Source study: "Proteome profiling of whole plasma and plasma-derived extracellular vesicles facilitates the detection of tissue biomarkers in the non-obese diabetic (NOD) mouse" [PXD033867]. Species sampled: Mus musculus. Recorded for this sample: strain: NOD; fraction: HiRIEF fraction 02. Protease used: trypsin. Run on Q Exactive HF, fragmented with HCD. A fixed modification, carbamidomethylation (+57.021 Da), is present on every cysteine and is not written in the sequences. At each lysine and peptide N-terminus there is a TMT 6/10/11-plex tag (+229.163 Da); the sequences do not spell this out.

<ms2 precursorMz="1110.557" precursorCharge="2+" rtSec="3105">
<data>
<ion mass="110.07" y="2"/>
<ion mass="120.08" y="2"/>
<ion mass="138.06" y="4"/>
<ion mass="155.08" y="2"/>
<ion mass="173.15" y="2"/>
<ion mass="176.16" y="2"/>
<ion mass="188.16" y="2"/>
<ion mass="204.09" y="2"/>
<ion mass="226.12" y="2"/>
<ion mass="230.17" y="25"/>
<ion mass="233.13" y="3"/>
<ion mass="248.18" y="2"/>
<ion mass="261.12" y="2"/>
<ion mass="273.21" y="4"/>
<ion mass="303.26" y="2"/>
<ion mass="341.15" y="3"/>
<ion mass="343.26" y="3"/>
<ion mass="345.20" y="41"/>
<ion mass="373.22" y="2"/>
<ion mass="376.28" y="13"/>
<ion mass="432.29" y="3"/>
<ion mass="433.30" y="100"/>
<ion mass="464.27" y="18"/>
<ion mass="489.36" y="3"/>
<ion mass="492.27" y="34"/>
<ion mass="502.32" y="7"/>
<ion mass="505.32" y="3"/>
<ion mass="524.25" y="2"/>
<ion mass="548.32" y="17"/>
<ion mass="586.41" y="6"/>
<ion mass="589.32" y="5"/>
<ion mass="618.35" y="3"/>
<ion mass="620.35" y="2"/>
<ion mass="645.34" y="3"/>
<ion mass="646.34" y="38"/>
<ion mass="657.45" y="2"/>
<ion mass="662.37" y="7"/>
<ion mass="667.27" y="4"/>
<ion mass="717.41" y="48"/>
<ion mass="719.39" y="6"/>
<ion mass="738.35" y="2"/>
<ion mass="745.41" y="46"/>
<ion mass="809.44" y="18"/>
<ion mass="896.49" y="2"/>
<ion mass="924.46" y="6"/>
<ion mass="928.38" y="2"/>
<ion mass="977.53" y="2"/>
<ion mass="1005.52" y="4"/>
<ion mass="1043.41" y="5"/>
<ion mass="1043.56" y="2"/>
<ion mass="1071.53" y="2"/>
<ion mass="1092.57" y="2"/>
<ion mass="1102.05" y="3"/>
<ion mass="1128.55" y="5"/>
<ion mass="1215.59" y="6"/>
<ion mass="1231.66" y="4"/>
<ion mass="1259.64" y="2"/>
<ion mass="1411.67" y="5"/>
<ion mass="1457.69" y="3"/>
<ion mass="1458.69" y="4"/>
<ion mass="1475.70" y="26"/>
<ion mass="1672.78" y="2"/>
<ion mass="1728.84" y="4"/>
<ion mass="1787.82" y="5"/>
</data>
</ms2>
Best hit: DFPGVPYSGFDFNDGK (prob. 0.99)
Mods: only the fixed ones
Calculated mass: 2219.0941 Da
Source protein: Alpha-amylase 1 (Amy1, P00687)
Order not shown by the fragments: P6-Y7
Ions assigned:
376.28 y1+
433.30 y2+
548.32 y3+
662.37 y4+
809.44 y5+
924.46 y6+
1071.53 y7+
1128.55 y8+
1215.59 y9+
1475.70 y11+
738.35 y11++
1728.84 y14+
345.20 b1+
492.27 b2+
589.32 b3+
646.34 b4+
745.41 b5+
1005.52 b7+
1411.67 b11+
1672.78 b13+
1787.82 b14+
645.34 y4-NH3+
1457.69 y11-H2O+
1458.69 y11-NH3+
464.27 a2+
618.35 a4+
717.41 a5+
977.53 a7+
1102.05 parent-NH3++
155.08 int PG
233.13 int PY-CO
261.12 int PY
667.27 int PYSGFD
120.08 imm. F
230.17 intact tag